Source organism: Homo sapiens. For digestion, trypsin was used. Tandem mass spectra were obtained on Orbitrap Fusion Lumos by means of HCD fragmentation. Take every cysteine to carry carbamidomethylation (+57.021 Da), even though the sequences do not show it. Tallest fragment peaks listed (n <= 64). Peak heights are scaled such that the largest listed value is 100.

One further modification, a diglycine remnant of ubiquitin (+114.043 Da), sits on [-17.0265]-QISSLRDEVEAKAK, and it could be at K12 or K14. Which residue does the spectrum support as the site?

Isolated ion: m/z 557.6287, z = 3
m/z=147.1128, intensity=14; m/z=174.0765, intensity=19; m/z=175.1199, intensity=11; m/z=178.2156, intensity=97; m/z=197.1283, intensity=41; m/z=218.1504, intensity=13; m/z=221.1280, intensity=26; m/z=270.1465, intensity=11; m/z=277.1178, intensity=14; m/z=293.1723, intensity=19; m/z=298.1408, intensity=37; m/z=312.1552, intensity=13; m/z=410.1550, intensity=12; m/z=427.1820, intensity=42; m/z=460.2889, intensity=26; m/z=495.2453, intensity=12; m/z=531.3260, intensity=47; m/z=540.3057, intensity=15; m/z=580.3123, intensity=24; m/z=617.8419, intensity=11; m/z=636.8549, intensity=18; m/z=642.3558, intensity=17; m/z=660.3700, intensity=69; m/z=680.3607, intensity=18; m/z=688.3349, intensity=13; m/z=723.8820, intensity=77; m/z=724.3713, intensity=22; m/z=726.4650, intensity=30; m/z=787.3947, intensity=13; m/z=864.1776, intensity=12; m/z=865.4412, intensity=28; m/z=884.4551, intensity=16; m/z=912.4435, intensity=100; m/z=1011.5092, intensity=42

It sits on K12: [-17.0265]-QISSLRDEVEAK[+114.0429]AK. Compatible with y_1 at 147.1128 and y_2 at 218.1504: K12. Not compatible: K14.

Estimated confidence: confident
Marked peaks: 147.1128 y_1, 197.1283 a_2, 218.1504 y_2, 312.1552 b_3, 460.2889 y_3, 495.2453 b_5-17, 531.3260 y_4, 580.3123 y_9^2, 636.8549 y_10^2, 642.3558 y_5-18, 660.3700 y_5, 680.3607 y_11^2, 723.8820 y_12^2, 912.4435 b_8, 1011.5092 b_9